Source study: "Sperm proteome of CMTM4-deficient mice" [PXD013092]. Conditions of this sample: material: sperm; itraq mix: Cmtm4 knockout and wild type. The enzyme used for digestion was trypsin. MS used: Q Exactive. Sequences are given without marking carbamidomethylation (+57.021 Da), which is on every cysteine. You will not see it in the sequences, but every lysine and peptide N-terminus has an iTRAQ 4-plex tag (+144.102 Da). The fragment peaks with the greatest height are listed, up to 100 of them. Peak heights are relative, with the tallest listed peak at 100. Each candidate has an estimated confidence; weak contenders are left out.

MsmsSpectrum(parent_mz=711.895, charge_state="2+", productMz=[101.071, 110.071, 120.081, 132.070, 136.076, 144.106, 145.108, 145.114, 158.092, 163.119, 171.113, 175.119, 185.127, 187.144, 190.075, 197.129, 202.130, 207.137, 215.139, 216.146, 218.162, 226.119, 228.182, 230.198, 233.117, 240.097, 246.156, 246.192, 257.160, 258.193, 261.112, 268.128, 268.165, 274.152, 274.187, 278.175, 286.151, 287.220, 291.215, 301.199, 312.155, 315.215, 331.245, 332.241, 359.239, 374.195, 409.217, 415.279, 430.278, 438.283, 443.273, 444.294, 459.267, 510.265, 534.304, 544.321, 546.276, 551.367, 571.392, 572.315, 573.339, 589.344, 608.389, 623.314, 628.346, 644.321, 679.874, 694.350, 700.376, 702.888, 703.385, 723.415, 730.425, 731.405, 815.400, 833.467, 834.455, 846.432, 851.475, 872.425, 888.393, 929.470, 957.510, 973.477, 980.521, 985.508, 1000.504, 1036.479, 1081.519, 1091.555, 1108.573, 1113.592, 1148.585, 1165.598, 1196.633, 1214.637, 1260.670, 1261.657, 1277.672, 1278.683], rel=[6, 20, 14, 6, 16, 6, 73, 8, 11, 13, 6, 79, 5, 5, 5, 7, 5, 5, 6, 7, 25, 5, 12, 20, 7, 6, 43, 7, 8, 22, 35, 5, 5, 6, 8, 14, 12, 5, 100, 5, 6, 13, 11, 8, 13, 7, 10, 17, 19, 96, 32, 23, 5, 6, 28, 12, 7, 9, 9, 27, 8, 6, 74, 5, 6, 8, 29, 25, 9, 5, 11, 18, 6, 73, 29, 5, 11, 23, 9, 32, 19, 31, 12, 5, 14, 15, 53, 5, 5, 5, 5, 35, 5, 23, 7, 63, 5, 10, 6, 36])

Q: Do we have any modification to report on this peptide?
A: No, none to report.

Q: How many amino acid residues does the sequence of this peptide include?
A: Length: 10 residues.

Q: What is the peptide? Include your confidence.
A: LGQEQDGIFK
Conf.: 99%

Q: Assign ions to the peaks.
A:
291.215 → y1+
438.283 → y2+
608.389 → y4+
145.108 → intact tag
443.273 → b3+
872.425 → b7+
815.400 → b6+
572.315 → b4+
1165.598 → y9+
258.193 → b1+
230.198 → a1+
723.415 → y5+
415.279 → a3+
985.508 → b8+
120.081 → imm F
980.521 → y7+
315.215 → b2+
544.321 → a4+
957.510 → a8+
703.385 → precursor-NH3++
834.455 → y6-NH3+
700.376 → b5+
851.475 → y6+
551.367 → y3+
274.187 → y1-NH3+
546.276 → y8-NH3++
101.071 → imm Q
287.220 → a2+
702.888 → precursor-H2O++
1091.555 → y8-NH3+
833.467 → y6-H2O+
1108.573 → y8+

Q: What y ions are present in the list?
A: y1, y2, y3, y4, y5, y6, y7, y8 and y9.

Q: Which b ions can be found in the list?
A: b1, b2, b3, b4, b5, b6, b7 and b8.

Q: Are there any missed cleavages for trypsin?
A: It has none.

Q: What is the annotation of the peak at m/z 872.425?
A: Peak at m/z 872.425, assigned b7+: the first 7 residues (LGQEQDG), charge 1+.